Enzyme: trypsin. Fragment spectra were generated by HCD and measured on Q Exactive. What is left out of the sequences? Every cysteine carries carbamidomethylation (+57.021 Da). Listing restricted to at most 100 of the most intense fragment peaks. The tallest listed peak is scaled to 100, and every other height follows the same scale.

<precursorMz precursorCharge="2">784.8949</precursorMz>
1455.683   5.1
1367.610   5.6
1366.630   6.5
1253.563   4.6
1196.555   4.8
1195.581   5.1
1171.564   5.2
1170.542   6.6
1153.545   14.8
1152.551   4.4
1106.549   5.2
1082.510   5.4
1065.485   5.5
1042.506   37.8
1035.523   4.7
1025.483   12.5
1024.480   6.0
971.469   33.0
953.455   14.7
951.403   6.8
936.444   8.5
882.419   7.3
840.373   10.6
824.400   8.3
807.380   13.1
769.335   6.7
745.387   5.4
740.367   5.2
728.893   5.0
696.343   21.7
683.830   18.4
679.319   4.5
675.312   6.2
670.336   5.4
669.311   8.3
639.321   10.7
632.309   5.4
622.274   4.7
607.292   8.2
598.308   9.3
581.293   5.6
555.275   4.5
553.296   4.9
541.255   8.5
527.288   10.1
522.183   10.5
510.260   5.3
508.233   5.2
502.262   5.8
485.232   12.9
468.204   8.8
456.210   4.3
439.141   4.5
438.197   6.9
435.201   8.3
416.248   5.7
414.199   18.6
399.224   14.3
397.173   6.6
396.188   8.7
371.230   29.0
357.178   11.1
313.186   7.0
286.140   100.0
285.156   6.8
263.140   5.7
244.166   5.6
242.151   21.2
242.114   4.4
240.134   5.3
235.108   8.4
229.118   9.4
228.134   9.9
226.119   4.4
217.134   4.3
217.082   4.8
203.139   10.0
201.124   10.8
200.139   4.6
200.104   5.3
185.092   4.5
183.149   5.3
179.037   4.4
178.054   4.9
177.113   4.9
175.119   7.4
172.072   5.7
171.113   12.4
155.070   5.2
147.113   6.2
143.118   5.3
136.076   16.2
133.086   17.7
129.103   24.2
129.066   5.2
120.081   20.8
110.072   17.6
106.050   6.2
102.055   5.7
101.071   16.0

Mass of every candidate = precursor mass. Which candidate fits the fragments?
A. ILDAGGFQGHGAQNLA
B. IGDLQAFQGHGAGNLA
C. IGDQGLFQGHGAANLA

IGDLQAFQGHGAGNLA, labeled B.

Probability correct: 0.99
Ions assigned: 101.07 (imm Q) | 110.07 (imm H) | 120.08 (imm F) | 129.07 (int(GA)) | 143.12 (a2) | 171.11 (b2) | 172.07 (int(GN)) | 200.10 (int(QA)) | 200.14 (int(NL-CO)) | 201.12 (int(DL-CO)) | 203.14 (y2) | 228.13 (int(NL)) | 229.12 (int(DL)) | 242.15 (int(LQ)) | 285.16 (int(GNL)) | 286.14 (b3) | 313.19 (int(LQA)) | 357.18 (y4-NH3) | 371.23 (a4) | 399.22 (b4) | 414.20 (int(GDLQ)) | 485.23 (y6-NH3) | 502.26 (y6) | 510.26 (b5-NH3) | 527.29 (b5) | 581.29 (b6-NH3) | 639.32 (y7) | 675.31 (b14-NH3^2) | 679.32 (y8-NH3) | 683.83 (b14^2) | 696.34 (y8) | 740.37 (b15^2) | 745.39 (b7) | 807.38 (y9-NH3) | 824.40 (y9) | 971.47 (y10) | 1025.48 (y11-NH3) | 1042.51 (y11) | 1106.55 (b11-H2O) | 1153.55 (y12-NH3) | 1195.58 (b12) | 1455.68 (y15)